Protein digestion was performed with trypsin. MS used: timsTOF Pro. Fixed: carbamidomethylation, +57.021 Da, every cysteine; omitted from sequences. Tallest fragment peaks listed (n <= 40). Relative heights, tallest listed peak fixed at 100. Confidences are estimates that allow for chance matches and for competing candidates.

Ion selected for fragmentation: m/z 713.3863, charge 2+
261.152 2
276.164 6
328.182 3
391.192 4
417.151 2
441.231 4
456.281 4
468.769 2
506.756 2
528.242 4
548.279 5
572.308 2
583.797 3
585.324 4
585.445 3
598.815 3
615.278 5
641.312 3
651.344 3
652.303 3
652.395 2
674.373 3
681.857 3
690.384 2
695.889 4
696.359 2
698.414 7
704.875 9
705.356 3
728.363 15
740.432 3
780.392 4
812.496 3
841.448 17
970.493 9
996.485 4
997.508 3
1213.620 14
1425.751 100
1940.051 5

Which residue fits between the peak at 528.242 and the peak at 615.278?
The step is 87.036; serine (S) has residue mass 87.032 and matches it.

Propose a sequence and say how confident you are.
{"LVDKEIISHDTR": "99%"}

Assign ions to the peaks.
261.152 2 ?
276.164 6 y2
328.182 3 b3
391.192 4 y3
417.151 2 ?
441.231 4 ?
456.281 4 b4
468.769 2 ?
506.756 2 ?
528.242 4 y4
548.279 5 ?
572.308 2 ?
583.797 3 ?
585.324 4 b5
585.445 3 ?
598.815 3 ?
615.278 5 y5
641.312 3 ?
651.344 3 ?
652.303 3 ?
652.395 2 ?
674.373 3 ?
681.857 3 ?
690.384 2 ?
695.889 4 ?
696.359 2 ?
698.414 7 b6
704.875 9 p-NH3²⁺
705.356 3 ?
728.363 15 y6
740.432 3 ?
780.392 4 ?
812.496 3 ?
841.448 17 y7
970.493 9 y8
996.485 4 ?
997.508 3 ?
1213.620 14 y10
1425.751 100 ?
1940.051 5 ?

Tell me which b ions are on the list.
b3, b4, b5 and b6.

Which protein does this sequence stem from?
NADH-cytochrome b5 reductase (LOC113111180, A0A6P6QDS2, Carassius auratus), residues 50 to 61 (other genes whose proteins hold it: 24).

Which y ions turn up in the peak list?
y2, y3, y4, y5, y6, y7, y8 and y10.

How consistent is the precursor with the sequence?
-3.0 ppm, based on a calculated m/z of 713.3884.